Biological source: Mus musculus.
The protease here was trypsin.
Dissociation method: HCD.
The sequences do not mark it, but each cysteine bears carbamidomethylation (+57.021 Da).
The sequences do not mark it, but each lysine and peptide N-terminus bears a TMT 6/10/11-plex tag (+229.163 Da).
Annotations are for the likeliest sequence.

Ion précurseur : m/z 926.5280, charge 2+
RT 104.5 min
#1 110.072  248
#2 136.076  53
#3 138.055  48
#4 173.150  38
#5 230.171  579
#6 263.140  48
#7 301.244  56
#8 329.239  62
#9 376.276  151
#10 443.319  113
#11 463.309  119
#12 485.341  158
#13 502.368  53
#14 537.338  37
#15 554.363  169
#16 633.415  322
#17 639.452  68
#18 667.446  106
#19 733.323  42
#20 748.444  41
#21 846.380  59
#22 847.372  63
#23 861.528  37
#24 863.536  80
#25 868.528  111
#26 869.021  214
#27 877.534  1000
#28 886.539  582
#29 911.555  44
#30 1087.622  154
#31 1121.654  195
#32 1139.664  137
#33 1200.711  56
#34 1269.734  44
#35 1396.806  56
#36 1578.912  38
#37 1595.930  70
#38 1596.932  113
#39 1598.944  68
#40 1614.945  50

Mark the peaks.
{"376.276": "y1+", "463.309": "y2+", "633.415": "y4+", "748.444": "y5+", "861.528": "y6+", "1087.622": "y8+", "1200.711": "y9+", "329.239": "b1+", "485.341": "b2+", "1269.734": "y10-H3PO4+", "554.363": "b3-H3PO4+", "667.446": "b4-H3PO4+", "1121.654": "b8-H3PO4+", "301.244": "a1+", "877.534": "parent-H3PO4++", "230.171": "tag ion"}

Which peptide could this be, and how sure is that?
VRS(ph)LPEIDGLSK
Confidence: 0.99
Other contenders: none in contention

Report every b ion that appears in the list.
b1 and b2.